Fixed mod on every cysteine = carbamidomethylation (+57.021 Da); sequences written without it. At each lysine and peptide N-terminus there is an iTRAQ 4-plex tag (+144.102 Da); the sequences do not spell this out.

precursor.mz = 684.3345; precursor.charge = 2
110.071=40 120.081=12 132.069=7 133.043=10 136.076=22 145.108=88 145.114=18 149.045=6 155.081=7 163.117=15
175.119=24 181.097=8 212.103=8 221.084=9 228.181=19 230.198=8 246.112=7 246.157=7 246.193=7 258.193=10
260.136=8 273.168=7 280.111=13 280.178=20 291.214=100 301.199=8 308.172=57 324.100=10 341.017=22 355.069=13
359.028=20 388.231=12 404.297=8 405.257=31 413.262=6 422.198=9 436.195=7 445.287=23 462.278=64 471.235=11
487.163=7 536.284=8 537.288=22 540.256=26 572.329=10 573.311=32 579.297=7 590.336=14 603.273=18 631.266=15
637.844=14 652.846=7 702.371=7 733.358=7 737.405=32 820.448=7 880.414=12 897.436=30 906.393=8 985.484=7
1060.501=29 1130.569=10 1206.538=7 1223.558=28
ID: YYCFQGNK
Confidence: 99%
Modified residues: only the fixed ones; Molecular formula: C57[13C]6H90N14[15N]2O16S; Mass error: -2.8 ppm; Explained intensity: 56%; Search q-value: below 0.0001
Fragment ions:
y1 291.21
cleaved tag 145.11
y3 462.28
b1 308.17
y4-NH3 573.31
y5 737.41
y2 405.26
y6 897.44
y7 1060.50
Y immonium 136.08
a1 280.18
a3 603.27
b3 631.27
y4 590.34
y6-NH3 880.41
y2-NH3 388.23
F immonium 120.08
b2 471.24
y4-H2O 572.33
internal-YC 324.10
C(cam) immonium 133.04
b5 906.39

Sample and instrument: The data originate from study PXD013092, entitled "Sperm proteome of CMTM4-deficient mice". Sample organism: Mus musculus. Experimental condition: material: sperm; itraq mix: Cmtm4 knockout and wild type. The proteins underwent trypsin digestion. Run on Q Exactive.